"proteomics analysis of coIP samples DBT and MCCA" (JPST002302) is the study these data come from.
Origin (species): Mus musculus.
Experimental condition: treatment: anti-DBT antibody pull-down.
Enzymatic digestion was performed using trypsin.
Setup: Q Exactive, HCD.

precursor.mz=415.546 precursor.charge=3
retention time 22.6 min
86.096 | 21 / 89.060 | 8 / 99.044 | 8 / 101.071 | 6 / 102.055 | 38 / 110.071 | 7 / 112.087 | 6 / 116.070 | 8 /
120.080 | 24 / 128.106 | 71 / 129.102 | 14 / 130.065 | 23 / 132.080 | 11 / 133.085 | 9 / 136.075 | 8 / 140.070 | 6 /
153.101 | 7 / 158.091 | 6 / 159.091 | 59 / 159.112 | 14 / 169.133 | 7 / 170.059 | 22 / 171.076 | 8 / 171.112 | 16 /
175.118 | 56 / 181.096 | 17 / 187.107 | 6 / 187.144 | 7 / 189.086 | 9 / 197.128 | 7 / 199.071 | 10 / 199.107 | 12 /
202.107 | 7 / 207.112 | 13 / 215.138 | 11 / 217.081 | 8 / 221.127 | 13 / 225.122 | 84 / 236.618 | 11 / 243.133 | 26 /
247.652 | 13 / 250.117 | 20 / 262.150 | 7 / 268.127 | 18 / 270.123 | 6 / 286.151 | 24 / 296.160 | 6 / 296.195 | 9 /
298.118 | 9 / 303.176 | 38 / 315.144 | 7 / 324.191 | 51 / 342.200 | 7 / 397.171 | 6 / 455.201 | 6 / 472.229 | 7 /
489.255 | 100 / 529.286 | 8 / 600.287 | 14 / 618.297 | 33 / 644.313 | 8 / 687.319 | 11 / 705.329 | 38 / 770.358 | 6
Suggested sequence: [Acetyl]-LSVPTSEWQR (probable, 90%)
Modified residues: acetylation on the N-terminus | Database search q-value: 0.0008
Matched peaks: {"immonium L/I": 86.096, "immonium Q": 101.071, "immonium E": 102.055, "immonium R-NH3": 112.087, "a1": 128.106, "y1-NH3": 158.091, "immonium W": 159.091, "internal SV-CO": 159.112, "internal VP-CO": 169.133, "internal TS-H2O": 171.076, "internal PT-CO": 171.112, "y1": 175.118, "internal PT-H2O": 181.096, "internal SV": 187.107, "internal TS": 189.086, "internal VP": 197.128, "internal SE-H2O": 199.071, "internal PT": 199.107, "a2": 215.138, "internal SE": 217.081, "b2-H2O": 225.122, "y3-NH3^2+": 236.618, "b2": 243.133, "y2-NH3": 286.151, "y2": 303.176, "internal WQ": 315.144, "b3-H2O": 324.191, "b3": 342.200, "y3-NH3": 472.229, "y3": 489.255, "y4-H2O": 600.287, "y4": 618.297, "y5-H2O": 687.319, "y5": 705.329}